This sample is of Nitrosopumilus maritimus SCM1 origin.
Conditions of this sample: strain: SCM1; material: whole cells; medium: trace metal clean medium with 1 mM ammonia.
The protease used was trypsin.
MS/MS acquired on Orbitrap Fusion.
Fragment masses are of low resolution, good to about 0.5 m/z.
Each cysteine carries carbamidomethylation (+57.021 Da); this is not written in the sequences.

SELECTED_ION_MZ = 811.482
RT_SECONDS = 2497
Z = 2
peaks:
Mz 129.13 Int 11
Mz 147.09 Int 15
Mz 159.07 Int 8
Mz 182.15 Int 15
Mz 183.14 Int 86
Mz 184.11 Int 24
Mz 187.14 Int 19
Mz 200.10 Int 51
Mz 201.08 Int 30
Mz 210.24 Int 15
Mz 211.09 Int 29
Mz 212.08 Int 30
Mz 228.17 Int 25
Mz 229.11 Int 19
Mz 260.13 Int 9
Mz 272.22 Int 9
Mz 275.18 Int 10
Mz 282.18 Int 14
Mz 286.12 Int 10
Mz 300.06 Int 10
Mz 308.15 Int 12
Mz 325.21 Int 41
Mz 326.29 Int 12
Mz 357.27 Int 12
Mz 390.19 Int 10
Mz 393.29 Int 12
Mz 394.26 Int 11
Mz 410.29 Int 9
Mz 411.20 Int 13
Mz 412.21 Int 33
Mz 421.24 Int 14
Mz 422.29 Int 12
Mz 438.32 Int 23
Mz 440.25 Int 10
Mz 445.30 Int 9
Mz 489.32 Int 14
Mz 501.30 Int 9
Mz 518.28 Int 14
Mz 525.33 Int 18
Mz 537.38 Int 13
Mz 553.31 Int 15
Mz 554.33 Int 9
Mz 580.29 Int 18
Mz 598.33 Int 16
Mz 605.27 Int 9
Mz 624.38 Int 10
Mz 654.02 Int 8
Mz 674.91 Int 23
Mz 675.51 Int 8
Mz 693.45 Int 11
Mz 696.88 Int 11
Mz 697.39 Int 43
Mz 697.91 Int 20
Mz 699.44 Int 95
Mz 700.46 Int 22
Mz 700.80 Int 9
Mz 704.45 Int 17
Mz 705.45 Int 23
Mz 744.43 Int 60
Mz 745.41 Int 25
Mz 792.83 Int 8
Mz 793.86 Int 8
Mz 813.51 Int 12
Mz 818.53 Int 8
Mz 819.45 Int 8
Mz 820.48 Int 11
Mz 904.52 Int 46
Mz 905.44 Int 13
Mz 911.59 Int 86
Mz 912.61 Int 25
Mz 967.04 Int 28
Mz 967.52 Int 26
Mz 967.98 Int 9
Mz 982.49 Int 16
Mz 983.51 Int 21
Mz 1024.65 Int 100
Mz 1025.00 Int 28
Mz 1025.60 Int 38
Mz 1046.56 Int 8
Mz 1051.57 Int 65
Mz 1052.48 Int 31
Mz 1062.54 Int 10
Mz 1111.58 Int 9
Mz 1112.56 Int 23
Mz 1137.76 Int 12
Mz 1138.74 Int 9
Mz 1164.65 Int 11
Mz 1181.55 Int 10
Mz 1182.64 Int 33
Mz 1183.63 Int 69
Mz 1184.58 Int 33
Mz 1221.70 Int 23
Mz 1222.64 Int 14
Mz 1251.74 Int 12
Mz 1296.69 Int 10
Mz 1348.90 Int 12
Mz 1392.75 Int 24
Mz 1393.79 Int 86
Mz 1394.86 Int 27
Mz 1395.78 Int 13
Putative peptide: SVSPNLIVIPLVDQK
Reliability: very high
Chemical formula: C74H128N18O22
Backbone bonds with an ion: 11 of 14
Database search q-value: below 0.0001
Organism: Nitrosopumilus maritimus
Precursor neutral mass: 1620.949 Da
Marked peaks:
m/z 1024.65: y9
m/z 699.44: y6
m/z 911.59: y8
m/z 912.61: y8 13C
m/z 674.91: y12++
m/z 700.46: y6 13C
m/z 187.14: b2
m/z 580.29: b6-H2O
m/z 598.33: b6
m/z 147.09: y1
m/z 489.32: y4
m/z 1348.90: y12
m/z 1137.76: y10
m/z 1251.74: y11
m/z 129.13: y1-H2O
m/z 693.45: b7-H2O
m/z 390.19: y3
m/z 275.18: y2
m/z 1138.74: y10 13C
m/z 159.07: a2